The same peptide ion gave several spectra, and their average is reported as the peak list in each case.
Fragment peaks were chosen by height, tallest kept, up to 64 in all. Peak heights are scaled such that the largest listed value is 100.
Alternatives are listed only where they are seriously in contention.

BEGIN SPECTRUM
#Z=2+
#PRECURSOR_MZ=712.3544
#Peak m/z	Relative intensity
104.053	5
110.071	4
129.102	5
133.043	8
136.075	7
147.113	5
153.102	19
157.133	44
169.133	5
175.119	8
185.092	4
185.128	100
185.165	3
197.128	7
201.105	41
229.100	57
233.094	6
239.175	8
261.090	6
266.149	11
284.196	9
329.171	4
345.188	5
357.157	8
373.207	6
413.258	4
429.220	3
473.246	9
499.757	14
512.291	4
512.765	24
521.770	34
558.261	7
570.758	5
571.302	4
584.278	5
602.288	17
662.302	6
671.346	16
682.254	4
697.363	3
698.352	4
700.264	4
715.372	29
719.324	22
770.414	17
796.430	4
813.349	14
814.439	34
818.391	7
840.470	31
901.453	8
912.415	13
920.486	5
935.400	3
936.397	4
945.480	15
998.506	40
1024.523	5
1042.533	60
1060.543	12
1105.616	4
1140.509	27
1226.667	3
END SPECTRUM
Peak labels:
ion	m/z
immonium M	104.053
a2	157.133
internal VP-CO	169.133
y1	175.119
b2	185.128
internal VP	197.128
internal PM-CO	201.105
internal PM	229.100
b3	284.196
y3-H3PO4	345.188
y4-H3PO4	473.246
b5	512.291
y9-H3PO4++	521.770
y9++	570.758
y10-H3PO4++	571.302
y5-H3PO4	602.288
y5-H2O	682.254
internal PMVIEQ	698.352
y5	700.264
y6-H3PO4	715.372
y6	813.349
y7-H3PO4	814.439
y7	912.415
y8-H3PO4	945.480
y9-H3PO4	1042.533
y9	1140.509
Best hit: ALVPMVIEQTS(+79.97)R
Confidence: 60%
Other contenders: ALVPMVIEQT(+79.97)SR (prob. 40%)
The site of the modification is ambiguous.
From protein: ATP-dependent Clp protease proteolytic subunit (clpP, P0A6G7) | Location: 15-26 | Organism: Escherichia coli

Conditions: Sample source (organism): Escherichia coli. MS/MS fragmentation: HCD.